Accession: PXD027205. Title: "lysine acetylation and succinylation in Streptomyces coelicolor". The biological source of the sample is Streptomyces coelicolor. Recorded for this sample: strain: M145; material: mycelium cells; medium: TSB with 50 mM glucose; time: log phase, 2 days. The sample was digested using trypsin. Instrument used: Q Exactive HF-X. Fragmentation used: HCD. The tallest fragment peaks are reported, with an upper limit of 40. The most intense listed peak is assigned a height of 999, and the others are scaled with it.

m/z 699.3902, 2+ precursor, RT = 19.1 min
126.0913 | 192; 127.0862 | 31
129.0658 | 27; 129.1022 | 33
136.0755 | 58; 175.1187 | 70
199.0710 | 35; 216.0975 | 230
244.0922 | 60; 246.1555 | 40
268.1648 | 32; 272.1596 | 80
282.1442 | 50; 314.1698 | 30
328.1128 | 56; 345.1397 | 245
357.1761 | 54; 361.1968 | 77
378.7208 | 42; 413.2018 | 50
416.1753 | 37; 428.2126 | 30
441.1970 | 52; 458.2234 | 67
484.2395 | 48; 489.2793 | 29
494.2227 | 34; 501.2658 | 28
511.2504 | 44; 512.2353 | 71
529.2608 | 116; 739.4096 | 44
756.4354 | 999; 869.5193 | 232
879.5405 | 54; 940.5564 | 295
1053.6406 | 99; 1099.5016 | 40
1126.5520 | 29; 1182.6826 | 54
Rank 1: TNELAIPK[Acetyl]SVQR
ID confidence: firm
Modifications: acetylation on K8 | Calculated monoisotopic mass: 1396.7674 Da | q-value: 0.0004 | Species: Streptomyces coelicolor | Measured neutral mass: 1396.766 Da
Marked peaks: {"126.0913": "imm(K(ac)-NH3)", "175.1187": "y1", "199.0710": "b2-NH3", "216.0975": "b2", "244.0922": "NE internal", "268.1648": "PK[Acetyl] internal", "314.1698": "ELA internal", "328.1128": "b3-NH3", "345.1397": "b3", "357.1761": "NEL internal", "378.7208": "y6++", "428.2126": "NELA internal", "441.1970": "b4-NH3", "458.2234": "b4", "489.2793": "y4", "501.2658": "a5", "511.2504": "b5-H2O", "512.2353": "b5-NH3", "529.2608": "b5", "756.4354": "y6", "869.5193": "y7", "940.5564": "y8", "1053.6406": "y9", "1182.6826": "y10"}